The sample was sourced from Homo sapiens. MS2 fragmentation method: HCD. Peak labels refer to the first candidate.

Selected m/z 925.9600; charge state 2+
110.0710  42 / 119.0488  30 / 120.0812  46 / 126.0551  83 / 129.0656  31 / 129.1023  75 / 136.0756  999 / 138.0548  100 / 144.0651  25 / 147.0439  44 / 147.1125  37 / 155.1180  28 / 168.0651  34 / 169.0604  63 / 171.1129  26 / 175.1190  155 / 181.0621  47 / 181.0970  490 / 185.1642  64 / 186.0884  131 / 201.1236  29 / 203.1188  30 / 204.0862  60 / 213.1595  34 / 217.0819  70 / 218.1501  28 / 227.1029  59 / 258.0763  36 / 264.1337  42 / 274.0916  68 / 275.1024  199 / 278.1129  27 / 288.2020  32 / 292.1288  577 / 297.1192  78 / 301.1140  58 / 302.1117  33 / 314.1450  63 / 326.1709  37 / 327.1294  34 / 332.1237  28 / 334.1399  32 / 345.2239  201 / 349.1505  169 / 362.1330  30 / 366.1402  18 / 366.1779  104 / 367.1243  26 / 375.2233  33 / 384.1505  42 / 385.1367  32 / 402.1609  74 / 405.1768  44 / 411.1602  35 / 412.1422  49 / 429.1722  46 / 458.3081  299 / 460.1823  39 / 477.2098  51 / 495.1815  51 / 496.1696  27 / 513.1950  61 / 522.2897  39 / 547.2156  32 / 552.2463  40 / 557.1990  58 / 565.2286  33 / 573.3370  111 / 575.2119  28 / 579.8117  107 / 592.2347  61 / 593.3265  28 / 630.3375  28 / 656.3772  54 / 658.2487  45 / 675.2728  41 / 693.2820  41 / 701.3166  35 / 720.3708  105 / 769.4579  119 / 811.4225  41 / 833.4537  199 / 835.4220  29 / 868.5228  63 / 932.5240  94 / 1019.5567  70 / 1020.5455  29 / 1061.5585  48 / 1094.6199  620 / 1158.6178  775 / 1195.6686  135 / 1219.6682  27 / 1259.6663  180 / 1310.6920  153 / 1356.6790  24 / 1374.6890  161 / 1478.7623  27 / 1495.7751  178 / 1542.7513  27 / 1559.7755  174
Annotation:
175.1190	y1 +R
288.2020	y2 +L
345.2239	y3 +G
458.3081	y4 +I
573.3370	y5 +D
720.3708	y6 +M[Oxidation]
833.4537	y7 +L
932.5240	y8 +V
1061.5585	y9 +E
1158.6178	y10 +P
579.8117	y10(2+)
1259.6663	y11 +T
630.3375	y11(2+)
1374.6890	y12 +D
1559.7755	y14 +GQ
292.1288	b2 +YQ
349.1505	b3 +G
477.2098	b4 +Q
592.2347	b5 +D
693.2820	b6 +T
769.4579	y7-64
868.5228	y8-64
1094.6199	y10-64
1195.6686	y11-64
1310.6920	y12-64
1356.6790	y12-18
1495.7751	y14-64
1542.7513	y14-17
835.4220	y15-18(2+)
275.1024	b2-17
332.1237	b3-17
460.1823	b4-17
575.2119	b5-17
675.2728	b6-18
264.1337	a2
171.1129	int. IG
185.1642	int. VL-28
186.0884	int. QG
213.1595	int. VL
217.0819	int. DT
227.1029	int. PE
301.1140	int. GQD
314.1450	int. QGQ
326.1709	int. PEV
402.1609	int. GQDT
429.1722	int. QGQD
701.3166	int. PEVLM[Oxidation]D
136.0756	immonium Y
Assignment: YQGQDTPEVLM[Oxidation]DIGLR, 90%
Mods: oxidation on M11 | Chemical formula: C79H127N21O28S | Calculated monoisotopic mass: 1849.8880 Da | Error: +9.4 ppm | Explained intensity: 72% | Bond coverage: 14 of 15 | Protein match: Tyrosine-protein kinase receptor UFO (AXL, P30530) | Location: 371-386 | Neutral mass: 1849.905 Da